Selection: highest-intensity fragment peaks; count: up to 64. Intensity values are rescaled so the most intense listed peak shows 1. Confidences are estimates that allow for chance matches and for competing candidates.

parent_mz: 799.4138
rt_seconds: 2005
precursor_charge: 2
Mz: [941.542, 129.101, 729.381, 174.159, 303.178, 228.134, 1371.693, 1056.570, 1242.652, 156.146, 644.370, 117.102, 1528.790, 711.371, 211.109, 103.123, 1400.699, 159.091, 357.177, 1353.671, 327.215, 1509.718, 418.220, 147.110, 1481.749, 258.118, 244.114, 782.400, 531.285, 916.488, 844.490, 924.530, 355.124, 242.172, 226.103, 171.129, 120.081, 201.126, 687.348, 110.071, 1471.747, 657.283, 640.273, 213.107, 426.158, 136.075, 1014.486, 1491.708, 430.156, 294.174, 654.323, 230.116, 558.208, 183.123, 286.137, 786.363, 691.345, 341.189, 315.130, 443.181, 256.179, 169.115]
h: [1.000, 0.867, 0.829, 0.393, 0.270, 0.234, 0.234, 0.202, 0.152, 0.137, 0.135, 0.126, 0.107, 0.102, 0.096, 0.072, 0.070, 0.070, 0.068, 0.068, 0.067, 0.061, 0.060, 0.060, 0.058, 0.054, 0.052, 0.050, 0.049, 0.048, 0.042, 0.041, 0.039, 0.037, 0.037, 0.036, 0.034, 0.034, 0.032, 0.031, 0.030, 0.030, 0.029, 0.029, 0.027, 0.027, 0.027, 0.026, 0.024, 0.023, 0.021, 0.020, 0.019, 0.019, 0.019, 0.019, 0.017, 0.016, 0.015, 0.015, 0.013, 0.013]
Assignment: VQENADPSILLDQR
Probability: 0.99
Mods: none
Monoisotopic mass: 1596.8107 Da
Measured neutral mass: 1596.813 Da
Order not fixed by the main ion series: V1-Q2, N4-A5, S8-I9, L11-D12, Q13-R14
Fragment annotation: b2-NH3 at 211.11, b2 at 228.13, y2 at 303.18, internal ENA at 315.13, b3 at 357.18, internal ENAD at 430.16, y4 at 531.29, y5 at 644.37, b6 at 657.28, y7 at 844.49, y8 at 941.54, y9 at 1056.57, y12-NH3 at 1353.67

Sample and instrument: Protein cleavage by trypsin.